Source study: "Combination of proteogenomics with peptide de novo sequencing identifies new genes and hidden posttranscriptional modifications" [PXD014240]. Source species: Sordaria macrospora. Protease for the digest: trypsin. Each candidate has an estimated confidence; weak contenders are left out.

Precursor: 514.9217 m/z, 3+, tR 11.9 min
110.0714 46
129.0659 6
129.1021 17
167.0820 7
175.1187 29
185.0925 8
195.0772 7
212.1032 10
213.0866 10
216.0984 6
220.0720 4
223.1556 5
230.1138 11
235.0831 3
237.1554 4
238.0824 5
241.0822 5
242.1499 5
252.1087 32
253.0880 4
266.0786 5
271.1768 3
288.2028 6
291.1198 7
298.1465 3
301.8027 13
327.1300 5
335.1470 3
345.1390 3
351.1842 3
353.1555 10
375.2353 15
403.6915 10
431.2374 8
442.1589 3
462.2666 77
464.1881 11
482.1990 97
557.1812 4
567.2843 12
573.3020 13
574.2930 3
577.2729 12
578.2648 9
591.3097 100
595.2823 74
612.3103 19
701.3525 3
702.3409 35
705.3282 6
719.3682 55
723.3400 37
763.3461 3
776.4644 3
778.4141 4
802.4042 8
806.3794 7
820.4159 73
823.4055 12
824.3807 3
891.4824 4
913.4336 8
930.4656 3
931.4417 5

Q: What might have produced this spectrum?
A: HNTELQTQESSLR [0.99]

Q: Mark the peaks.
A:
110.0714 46 imm. H
129.0659 6 unassigned
129.1021 17 unassigned
167.0820 7 unassigned
175.1187 29 y1
185.0925 8 unassigned
195.0772 7 unassigned
212.1032 10 QT-H2O internal
213.0866 10 unassigned
216.0984 6 NT internal
220.0720 4 unassigned
223.1556 5 unassigned
230.1138 11 QT internal
235.0831 3 b2-NH3
237.1554 4 unassigned
238.0824 5 unassigned
241.0822 5 unassigned
242.1499 5 LQ internal
252.1087 32 b2
253.0880 4 unassigned
266.0786 5 unassigned
271.1768 3 y2-NH3
288.2028 6 y2
291.1198 7 unassigned
298.1465 3 b5++
301.8027 13 unassigned
327.1300 5 NTE-H2O internal
335.1470 3 b3-H2O
345.1390 3 NTE internal
351.1842 3 y6-H2O++
353.1555 10 b3
375.2353 15 y3
403.6915 10 b7-H2O++
431.2374 8 unassigned
442.1589 3 unassigned
462.2666 77 y4
464.1881 11 b4-H2O
482.1990 97 b4
557.1812 4 unassigned
567.2843 12 a5
573.3020 13 y5-H2O
574.2930 3 unassigned
577.2729 12 b5-H2O
578.2648 9 unassigned
591.3097 100 y5
595.2823 74 b5
612.3103 19 unassigned
701.3525 3 y6-H2O
702.3409 35 y6-NH3
705.3282 6 b6-H2O
719.3682 55 y6
723.3400 37 b6
763.3461 3 unassigned
776.4644 3 unassigned
778.4141 4 unassigned
802.4042 8 y7-H2O
806.3794 7 b7-H2O
820.4159 73 y7
823.4055 12 unassigned
824.3807 3 unassigned
891.4824 4 unassigned
913.4336 8 unassigned
930.4656 3 y8-H2O
931.4417 5 y8-NH3

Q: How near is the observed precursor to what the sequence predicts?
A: The theoretical m/z is 514.9217, which gives an error of -0.1 ppm.

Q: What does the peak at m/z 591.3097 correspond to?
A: At m/z 591.3097 the ion is y5, which denotes the last 5 residues (ESSLR), charge 1+.

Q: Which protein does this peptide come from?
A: Uncharacterized protein (SMACR_08181, A0A8S8ZHA7), residues 586 to 598.

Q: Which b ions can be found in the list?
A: b2, b3, b4, b5 and b6.